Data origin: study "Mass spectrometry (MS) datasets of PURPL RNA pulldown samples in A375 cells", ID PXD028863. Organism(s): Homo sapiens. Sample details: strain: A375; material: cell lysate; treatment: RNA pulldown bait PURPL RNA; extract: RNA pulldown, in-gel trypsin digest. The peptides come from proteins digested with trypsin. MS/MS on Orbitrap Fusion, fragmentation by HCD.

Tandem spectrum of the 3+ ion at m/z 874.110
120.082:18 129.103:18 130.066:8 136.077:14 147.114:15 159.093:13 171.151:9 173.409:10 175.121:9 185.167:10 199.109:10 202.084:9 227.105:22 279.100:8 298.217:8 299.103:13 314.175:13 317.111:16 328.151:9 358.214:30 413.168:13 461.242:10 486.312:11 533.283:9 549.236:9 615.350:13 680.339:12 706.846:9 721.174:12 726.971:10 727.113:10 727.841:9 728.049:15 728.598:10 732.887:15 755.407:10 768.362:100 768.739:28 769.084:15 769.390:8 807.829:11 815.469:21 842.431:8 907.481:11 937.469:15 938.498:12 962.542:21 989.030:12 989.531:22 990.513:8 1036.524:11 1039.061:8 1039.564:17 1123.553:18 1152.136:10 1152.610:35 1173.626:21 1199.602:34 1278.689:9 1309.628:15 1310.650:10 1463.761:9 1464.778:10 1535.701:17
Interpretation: GGSDPETTGIQ(deam)IWSEVFTVEKPGGK 80%
Measured neutral mass: 2619.308 Da
Marked peaks:
147.11  y1
358.21  y4
486.31  y5
615.35  y6
815.47  y8
962.54  y9
1463.76  y13
938.50  y17²⁺
989.03  y18²⁺
1039.56  y19²⁺
1152.61  y21²⁺
202.08  b3
317.11  b4
129.10  y1-H2O
1173.63  y11-NH3
299.10  b4-H2O
1123.55  b21-NH3²⁺
1310.65  precursor²⁺
328.15  int(PET)
120.08  immonium F
159.09  immonium W
989.53  y18²⁺ isotope